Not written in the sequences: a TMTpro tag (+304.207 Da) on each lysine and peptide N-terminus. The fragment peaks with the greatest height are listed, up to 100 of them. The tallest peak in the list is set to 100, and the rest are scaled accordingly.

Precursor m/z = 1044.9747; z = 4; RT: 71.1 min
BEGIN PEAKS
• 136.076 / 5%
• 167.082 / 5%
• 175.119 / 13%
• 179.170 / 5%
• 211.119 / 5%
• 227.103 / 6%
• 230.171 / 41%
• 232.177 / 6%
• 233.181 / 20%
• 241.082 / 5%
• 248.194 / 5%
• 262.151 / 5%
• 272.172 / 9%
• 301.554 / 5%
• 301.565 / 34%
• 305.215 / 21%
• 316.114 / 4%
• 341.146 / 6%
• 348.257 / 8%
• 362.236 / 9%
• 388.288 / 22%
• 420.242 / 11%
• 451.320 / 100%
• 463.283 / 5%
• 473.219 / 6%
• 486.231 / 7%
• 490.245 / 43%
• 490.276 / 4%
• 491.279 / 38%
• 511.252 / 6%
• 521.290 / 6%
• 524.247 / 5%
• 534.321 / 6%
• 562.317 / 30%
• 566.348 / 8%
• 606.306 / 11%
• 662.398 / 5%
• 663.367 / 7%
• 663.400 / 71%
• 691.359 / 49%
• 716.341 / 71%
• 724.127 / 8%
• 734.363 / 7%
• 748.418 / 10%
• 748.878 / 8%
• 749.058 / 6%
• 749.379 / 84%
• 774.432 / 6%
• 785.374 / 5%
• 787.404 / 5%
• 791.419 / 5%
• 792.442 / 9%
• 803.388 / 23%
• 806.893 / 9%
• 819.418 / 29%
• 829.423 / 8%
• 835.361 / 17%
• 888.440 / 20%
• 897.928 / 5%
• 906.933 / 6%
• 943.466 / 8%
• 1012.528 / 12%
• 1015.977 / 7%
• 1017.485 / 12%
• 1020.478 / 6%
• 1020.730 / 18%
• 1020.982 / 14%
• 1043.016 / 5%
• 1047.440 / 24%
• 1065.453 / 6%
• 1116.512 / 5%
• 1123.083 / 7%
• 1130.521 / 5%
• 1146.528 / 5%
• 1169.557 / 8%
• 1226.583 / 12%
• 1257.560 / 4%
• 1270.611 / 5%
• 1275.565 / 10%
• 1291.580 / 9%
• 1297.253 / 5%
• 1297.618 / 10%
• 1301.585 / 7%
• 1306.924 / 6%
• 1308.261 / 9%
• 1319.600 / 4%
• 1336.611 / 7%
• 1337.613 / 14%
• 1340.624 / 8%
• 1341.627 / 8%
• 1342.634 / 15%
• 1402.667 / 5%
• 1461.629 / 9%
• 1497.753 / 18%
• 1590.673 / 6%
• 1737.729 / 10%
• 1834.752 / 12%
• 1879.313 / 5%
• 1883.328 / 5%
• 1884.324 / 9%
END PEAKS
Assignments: y1 = 451.320 | y2 = 566.348 | y3 = 663.400 | y4 = 792.442 | y6 = 1012.528 | y8 = 1270.611 | y10 = 1497.753 | y10^2 = 749.379 | y11^2 = 806.893 | y13^2 = 906.933 | y14^2 = 1123.083 | y14^3 = 749.058 | y15^3 = 787.404 | y19^2 = 1402.667 | b1 = 362.236 | b2 = 491.279 | b3 = 562.317 | b4 = 691.359 | b5 = 819.418 | y4-H2O = 774.432 | y13-H2O^2 = 897.928 | b6-H3PO4 = 888.440 | b7-H3PO4 = 1017.485 | b8-H3PO4 = 1146.528 | b9-H3PO4 = 1275.565 | b11-H3PO4 = 1461.629 | b12-H3PO4 = 1590.673 | b14-H3PO4 = 1834.752 | b18-H3PO4^2 = 1291.580 | a2 = 463.283 | a3 = 534.321 | a4 = 663.367 | a5 = 791.419 | precursor-H3PO4^4 = 1020.478 | int(EP) = 227.103 | int(EEG) = 316.114 | int(AREE) = 486.231 | int(EDKA) = 748.418 | imm. Y = 136.076 | tag ion = 305.215 | precursor-H3PO4^4 M+1 = 1020.730 | precursor-H3PO4^4 M+2 = 1020.982
Best candidate: GEAEQS(ph)EEEGEEEDKAEDAREEGYEPDK - confident, 99%
Theoretical neutral mass: 4175.8637 Da | Precursor error: +1.4 ppm | Share of listed intensity explained: 52% | Cleavages seen: 17 of 27 | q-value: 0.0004 | Protein: Microtubule-associated protein 1B (Map1b, P14873) | Position in protein: 1008-1035 | Observed mass: 4175.870 Da | Order not fixed by the main ion series: S6-E9, G10-E13, A16-E17, A19-R20, G23-Y24

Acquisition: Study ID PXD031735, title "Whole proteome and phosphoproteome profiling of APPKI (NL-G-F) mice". Sample source (organism): Mus musculus. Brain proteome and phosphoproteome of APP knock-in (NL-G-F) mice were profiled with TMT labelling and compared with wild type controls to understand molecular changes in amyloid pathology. Conditions of this sample: material: brain. The digest was prepared with trypsin. Spectra were recorded on Q Exactive HF using HCD fragmentation.